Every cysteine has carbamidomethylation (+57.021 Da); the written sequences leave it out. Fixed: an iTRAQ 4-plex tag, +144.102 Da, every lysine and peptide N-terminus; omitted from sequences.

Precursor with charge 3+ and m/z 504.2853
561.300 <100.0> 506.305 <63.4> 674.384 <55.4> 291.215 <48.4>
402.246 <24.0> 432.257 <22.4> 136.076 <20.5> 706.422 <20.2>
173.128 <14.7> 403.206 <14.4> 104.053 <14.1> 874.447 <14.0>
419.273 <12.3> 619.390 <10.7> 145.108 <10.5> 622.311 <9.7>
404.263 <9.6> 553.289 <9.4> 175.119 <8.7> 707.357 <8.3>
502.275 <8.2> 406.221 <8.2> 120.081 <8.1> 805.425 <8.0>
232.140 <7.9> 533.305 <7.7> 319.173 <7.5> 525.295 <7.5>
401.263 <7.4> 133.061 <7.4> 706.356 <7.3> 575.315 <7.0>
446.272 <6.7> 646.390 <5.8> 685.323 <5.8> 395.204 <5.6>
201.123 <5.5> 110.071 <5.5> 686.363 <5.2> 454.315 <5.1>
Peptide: SSLELMSLSQK, probability 99%
Formula: C59[13C]6H115N15[15N]2O21S
Matched intensity: 75%
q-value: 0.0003
Measured neutral mass: 1509.834 Da
Stretches of unproven order: none
Fragment ions:
561.300 <100.0> [b4] 506.305 <63.4> [y3] 674.384 <55.4> [b5] 291.215 <48.4> [y1]
402.246 <24.0> [y2-NH3] 432.257 <22.4> [b3] 136.076 <20.5> [?] 706.422 <20.2> [y5]
173.128 <14.7> [int(SL-CO)] 403.206 <14.4> [?] 104.053 <14.1> [Imm-M] 874.447 <14.0> [b7-H2O]
419.273 <12.3> [y2] 619.390 <10.7> [y4] 145.108 <10.5> [tag ion] 622.311 <9.7> [?]
404.263 <9.6> [a3] 553.289 <9.4> [?] 175.119 <8.7> [?] 707.357 <8.3> [?]
502.275 <8.2> [?] 406.221 <8.2> [?] 120.081 <8.1> [?] 805.425 <8.0> [b6]
232.140 <7.9> [b1] 533.305 <7.7> [a4] 319.173 <7.5> [b2] 525.295 <7.5> [?]
401.263 <7.4> [y2-H2O] 133.061 <7.4> [?] 706.356 <7.3> [?] 575.315 <7.0> [?]
446.272 <6.7> [?] 646.390 <5.8> [a5] 685.323 <5.8> [?] 395.204 <5.6> [?]
201.123 <5.5> [int(SL)] 110.071 <5.5> [?] 686.363 <5.2> [?] 454.315 <5.1> [?]

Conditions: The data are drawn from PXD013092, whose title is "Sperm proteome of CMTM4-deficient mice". Species sampled: Mus musculus. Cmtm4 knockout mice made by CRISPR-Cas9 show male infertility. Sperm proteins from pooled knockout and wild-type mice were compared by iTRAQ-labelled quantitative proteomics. Sample details: material: sperm; itraq mix: Cmtm4 knockout and wild type. The peptides come from proteins digested with trypsin. These spectra were measured on Q Exactive.